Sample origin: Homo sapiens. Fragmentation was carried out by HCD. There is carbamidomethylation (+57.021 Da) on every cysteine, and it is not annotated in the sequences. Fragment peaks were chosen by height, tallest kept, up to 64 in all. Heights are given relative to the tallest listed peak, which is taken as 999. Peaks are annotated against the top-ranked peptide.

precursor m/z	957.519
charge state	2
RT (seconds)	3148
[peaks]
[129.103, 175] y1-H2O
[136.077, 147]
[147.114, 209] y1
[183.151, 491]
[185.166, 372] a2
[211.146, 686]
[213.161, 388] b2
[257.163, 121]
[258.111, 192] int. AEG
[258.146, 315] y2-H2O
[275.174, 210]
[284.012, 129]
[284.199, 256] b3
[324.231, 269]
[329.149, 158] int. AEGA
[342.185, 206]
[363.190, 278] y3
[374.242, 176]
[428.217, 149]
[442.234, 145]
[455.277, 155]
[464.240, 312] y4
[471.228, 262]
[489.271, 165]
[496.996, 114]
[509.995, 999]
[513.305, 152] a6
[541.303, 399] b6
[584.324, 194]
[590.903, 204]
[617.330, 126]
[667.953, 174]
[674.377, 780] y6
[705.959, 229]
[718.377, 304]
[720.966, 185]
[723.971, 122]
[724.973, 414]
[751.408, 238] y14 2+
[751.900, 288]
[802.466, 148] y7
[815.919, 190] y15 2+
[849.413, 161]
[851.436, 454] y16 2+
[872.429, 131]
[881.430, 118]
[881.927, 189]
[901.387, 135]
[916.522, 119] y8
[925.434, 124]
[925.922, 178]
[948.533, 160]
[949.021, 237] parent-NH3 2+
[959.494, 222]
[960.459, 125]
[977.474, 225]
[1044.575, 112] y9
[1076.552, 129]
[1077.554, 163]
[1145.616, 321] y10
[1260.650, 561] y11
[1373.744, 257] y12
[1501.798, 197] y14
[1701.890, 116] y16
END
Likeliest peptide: IVAEGAIDTQNKPITSEK 99%
Formula: C82H140N22O30
Intensity explained: 44%
From protein: ATP-dependent 6-phosphofructokinase, platelet type (PFKP, Q01813)
Observed mass: 1913.023 Da
Stretches of unproven order: I1-V2, G5-A6, P13-I14, S16-E17